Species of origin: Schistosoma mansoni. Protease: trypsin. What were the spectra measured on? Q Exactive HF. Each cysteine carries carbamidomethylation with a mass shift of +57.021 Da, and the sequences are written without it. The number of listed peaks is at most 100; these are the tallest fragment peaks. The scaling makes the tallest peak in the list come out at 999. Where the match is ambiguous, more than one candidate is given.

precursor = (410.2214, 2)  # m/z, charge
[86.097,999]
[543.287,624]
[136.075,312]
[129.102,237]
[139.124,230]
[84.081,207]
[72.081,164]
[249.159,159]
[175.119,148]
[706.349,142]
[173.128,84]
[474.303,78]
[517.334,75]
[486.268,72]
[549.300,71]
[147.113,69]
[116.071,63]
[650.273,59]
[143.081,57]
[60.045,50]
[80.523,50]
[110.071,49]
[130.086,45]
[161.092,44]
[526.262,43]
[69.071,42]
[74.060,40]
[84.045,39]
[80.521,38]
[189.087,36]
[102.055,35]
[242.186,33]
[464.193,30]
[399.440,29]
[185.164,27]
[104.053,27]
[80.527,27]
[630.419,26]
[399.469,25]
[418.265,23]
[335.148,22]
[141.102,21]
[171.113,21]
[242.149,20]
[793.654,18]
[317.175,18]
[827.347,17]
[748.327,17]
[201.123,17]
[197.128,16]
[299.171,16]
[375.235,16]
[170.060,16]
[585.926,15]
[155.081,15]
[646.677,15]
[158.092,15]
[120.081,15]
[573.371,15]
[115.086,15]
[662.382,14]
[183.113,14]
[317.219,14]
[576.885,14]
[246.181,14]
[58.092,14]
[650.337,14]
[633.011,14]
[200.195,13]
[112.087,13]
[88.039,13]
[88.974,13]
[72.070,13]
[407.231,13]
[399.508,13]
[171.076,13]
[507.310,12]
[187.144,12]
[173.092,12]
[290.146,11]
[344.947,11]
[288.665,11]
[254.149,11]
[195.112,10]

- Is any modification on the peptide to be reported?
  No.

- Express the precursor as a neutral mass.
  818.428 Da, the result of (m/z minus 1.00728) times 2.

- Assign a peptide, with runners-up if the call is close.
  IYGPVDR
Posterior probability: 95%
Runners-up: none in contention

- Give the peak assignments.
  175.12 → y1+
290.15 → y2+
486.27 → y4+
543.29 → y5+
706.35 → y6+
158.09 → y1-NH3+
526.26 → y5-NH3+
249.16 → a2+
155.08 → internal GP
197.13 → internal PV
254.15 → internal GPV
72.08 → V immonium
86.10 → L/I immonium
88.04 → D immonium
112.09 → R-NH3 immonium
136.08 → Y immonium
Likely co-fragmented peptide: STLVTAVK [z=2] - y1+ 147.11, b2+ 189.09, y2+ 246.18, y3+ 317.22, y4+ 418.27, y5+ 517.33, y6+ 630.42